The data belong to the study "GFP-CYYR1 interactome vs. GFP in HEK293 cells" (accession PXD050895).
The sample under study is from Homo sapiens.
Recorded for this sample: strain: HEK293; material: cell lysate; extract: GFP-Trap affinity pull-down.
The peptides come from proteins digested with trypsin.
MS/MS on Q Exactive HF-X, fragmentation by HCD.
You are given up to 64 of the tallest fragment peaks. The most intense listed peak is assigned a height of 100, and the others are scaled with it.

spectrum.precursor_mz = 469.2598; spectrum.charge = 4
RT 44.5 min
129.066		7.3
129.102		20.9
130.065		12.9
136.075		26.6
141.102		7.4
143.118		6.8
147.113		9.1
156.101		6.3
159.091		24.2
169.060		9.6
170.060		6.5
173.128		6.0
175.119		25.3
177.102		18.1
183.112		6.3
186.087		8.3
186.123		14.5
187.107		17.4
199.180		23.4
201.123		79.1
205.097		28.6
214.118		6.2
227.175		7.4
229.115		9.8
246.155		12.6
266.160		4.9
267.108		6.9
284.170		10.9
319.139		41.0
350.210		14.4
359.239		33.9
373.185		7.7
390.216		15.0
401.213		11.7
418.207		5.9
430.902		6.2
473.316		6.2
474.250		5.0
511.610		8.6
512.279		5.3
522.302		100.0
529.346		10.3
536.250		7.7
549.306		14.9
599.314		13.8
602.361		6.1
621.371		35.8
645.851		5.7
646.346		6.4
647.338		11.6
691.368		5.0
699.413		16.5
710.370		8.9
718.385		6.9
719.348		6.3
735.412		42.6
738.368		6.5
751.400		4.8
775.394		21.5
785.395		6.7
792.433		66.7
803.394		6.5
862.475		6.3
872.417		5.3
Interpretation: DILIEHYKYPEGIRK - 99%
Modifications: none; Formula: C87H136N22O24; Calculated mass: 1873.0098 Da; Precursor error: +0.2 ppm; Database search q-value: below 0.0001; Species: Homo sapiens; Measured neutral mass: 1873.010 Da
Annotation: y1 at 147.113; y4 at 473.316; y5 at 602.361; y6 at 699.413; y6++ at 350.210; y7 at 862.475; y10++ at 645.851; y10+++ at 430.902; y11++ at 710.370; y12+++ at 511.610; y13+++ at 549.306; b2 at 229.115; y1-H2O at 129.102; a2 at 201.123; imm. Y at 136.075